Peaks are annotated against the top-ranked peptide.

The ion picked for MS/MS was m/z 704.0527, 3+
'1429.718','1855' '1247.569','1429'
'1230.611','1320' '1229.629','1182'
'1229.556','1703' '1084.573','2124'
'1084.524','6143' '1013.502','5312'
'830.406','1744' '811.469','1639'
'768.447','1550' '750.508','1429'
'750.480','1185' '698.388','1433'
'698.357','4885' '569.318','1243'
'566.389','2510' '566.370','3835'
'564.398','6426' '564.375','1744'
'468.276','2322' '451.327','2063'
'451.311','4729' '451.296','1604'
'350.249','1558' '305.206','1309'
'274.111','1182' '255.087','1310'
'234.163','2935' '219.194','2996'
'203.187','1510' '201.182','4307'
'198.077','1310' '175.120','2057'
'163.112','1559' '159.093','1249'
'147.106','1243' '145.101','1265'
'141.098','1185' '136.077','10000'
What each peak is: 451.311 = y1 | 564.398 = y2 | 750.508 = y4 | 468.276 = b1 | 569.318 = b2 | 698.357 = b3 | 1013.502 = b6 | 1084.524 = b7 | 1429.718 = b10-H2O | 698.388 = prec-NH3^3 | 136.077 = imm Y
Best hit: [iTRAQ8plex]-YTELSDAYLSVLK[iTRAQ8plex]
Reliability: confident, 99%
Calculated mass: 2109.1819 Da
Precursor error: -21.6 ppm
Bonds covered: 8 of 12
Precursor neutral mass: 2109.136 Da
Order not fixed by the main ion series: L4-D6, Y8-L9, S10-V11

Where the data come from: The specimen is from Arachis hypogaea. Recorded for this sample: run type: fraction series; material: shell; extract: high-pH reversed-phase peptide fraction; itraq channels: mixed treatment conditions. Enzyme: trypsin. Tandem mass spectra were obtained on TripleTOF 5600.